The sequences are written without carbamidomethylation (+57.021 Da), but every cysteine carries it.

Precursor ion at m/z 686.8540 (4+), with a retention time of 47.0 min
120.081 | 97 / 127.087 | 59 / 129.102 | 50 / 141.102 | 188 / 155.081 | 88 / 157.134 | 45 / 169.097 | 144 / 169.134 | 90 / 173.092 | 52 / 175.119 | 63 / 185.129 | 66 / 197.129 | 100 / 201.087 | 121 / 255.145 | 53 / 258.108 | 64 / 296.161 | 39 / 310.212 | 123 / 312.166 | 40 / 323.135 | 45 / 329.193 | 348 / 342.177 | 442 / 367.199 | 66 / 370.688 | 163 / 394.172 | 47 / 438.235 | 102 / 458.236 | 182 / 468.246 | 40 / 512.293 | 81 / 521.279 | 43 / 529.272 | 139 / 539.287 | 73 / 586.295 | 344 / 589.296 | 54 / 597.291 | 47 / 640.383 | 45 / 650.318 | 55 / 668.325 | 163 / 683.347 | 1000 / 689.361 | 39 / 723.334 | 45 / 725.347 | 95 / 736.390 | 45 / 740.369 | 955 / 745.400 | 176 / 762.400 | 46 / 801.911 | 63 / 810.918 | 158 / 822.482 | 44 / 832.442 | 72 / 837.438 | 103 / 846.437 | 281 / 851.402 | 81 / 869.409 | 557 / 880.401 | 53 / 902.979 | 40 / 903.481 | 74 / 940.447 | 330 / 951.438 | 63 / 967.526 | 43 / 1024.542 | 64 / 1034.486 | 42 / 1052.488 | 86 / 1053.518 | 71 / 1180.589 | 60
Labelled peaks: 175.119 is y1 +R, 329.193 is y3 +GP, 458.236 is y4 +E, 529.272 is y5 +A, 586.295 is y6 +G, 683.347 is y7 +P, 342.177 is y7(2+), 740.369 is y8 +G, 370.688 is y8(2+), 869.409 is y9 +E, 940.447 is y10 +A, 169.097 is b2 +AP, 367.199 is b4 +PT, 438.235 is b5 +A, 539.287 is b6 +T, 668.325 is b7 +E, 725.347 is b8 +G, 951.438 is b10 +PE, 1052.488 is b11 +T, 1180.589 is b12 +K, 745.400 is b15(2+) +PVL, 810.918 is b16(2+) +M, 846.437 is b17(2+) +A, 902.979 is b18(2+) +L, 255.145 is y2-NH3, 312.166 is y3-NH3, 851.402 is y9-H2O, 650.318 is b7-H2O, 1034.486 is b11-H2O, 736.390 is b15-H2O(2+), 801.911 is b16-H2O(2+), 837.438 is b17-H2O(2+), 141.102 is a2, 127.087 is int(GP-CO), 155.081 is int(GP), 157.134 is int(AL-CO), 169.134 is int(PV-CO), 173.092 is int(TA), 185.129 is int(AL), 197.129 is int(PV), 201.087 is int(AE), 258.108 is int(AEG), 296.161 is int(PPT), 310.212 is int(PVL), 468.246 is int(PPTAT), 512.293 is int(PVLMA), 597.291 is int(PPTATE), 903.481 is b18(2+)+i
Sequence: APPTATEGPETKPVLMALAEGPGAEGPR, high
Modifications: none; Chemical formula: C119H194N32O40S; Theoretical neutral mass: 2743.3851 Da; Error: +0.7 ppm; Matched intensity: 90%; Protein's organism: Homo sapiens; Order not shown by the fragments: A1-P2, P3-T4, P9-E10, P13-L15, G26-P27

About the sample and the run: Organism of origin: Homo sapiens. Fragmented using HCD.